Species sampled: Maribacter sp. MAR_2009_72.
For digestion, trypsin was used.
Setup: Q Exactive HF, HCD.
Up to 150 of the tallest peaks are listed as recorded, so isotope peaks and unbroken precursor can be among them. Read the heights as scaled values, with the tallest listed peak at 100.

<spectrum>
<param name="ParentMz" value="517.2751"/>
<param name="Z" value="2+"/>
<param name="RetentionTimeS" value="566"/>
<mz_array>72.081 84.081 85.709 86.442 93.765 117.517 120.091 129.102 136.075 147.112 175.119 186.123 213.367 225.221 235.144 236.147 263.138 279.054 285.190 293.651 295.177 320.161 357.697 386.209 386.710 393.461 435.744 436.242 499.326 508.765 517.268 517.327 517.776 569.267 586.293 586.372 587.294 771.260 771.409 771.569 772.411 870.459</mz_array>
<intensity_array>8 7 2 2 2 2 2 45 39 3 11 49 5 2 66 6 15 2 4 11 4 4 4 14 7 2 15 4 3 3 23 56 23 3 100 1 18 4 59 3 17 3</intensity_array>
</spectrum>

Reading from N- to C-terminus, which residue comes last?
R, arginine.

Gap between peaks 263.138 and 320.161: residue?
The difference is 57.023, which corresponds to glycine (G), residue mass 57.021.

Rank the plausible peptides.
YVGKPQGER (prob. 98%)

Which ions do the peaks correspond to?
175.119 y_1 +R, 586.293 y_5, 293.651 y_5^2+, 357.697 y_6^2+ +K, 771.409 y_7 +G, 386.209 y_7^2+, 435.744 y_8^2+ +V, 263.138 b_2 +YV, 320.161 b_3 +G, 569.267 y_5-NH3, 235.144 a_2, 508.765 p-NH3^2+, 186.123 internal GK, 285.190 internal VGK, 72.081 immonium V, 84.081 immonium K-NH3, 136.075 immonium Y, 236.147 a_2 isotope, 386.710 y_7^2+ isotope, 436.242 y_8^2+ isotope, 587.294 y_5 isotope, 772.411 y_7 isotope